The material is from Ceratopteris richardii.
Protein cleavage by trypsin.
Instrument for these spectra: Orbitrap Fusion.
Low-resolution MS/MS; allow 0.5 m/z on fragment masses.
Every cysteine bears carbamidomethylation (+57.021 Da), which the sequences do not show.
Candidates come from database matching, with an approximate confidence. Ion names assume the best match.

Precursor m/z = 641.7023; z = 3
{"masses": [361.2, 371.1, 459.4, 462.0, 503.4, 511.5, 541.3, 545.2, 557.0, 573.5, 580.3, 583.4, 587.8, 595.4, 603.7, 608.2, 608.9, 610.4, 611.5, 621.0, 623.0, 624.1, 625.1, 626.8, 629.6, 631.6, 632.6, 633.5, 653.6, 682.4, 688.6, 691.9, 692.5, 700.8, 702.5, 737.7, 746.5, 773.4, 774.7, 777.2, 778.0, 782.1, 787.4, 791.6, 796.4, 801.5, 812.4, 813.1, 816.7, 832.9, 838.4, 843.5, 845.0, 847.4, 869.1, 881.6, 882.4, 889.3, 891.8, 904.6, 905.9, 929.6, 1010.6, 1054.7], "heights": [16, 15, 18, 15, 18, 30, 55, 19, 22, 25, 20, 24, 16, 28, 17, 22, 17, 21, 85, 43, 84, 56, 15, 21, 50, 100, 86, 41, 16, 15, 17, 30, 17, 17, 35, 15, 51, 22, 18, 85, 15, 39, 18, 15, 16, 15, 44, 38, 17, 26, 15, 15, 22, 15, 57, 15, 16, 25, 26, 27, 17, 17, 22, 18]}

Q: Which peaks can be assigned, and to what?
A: 361.2 y3 +LTK, 503.4 y5 +AA, 631.6 y6 +Q, 702.5 y7 +A, 773.4 y8 +A, 929.6 y10 +GV, 608.2 y13^2+ +TAL, 691.9 y15^2+ +PA, 777.2 y17^2+ +GL, 812.4 y18^2+ +A, 869.1 y19^2+ +I, 371.1 b4, 541.3 b6 +GL, 881.6 b10, 611.5 b14^2+, 746.5 b17^2+ +AQA, 782.1 b18^2+ +A, 889.3 b20^2+ +LT

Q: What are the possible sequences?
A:
1. ADIAGLPATALGVAAQAALTK, probability 99%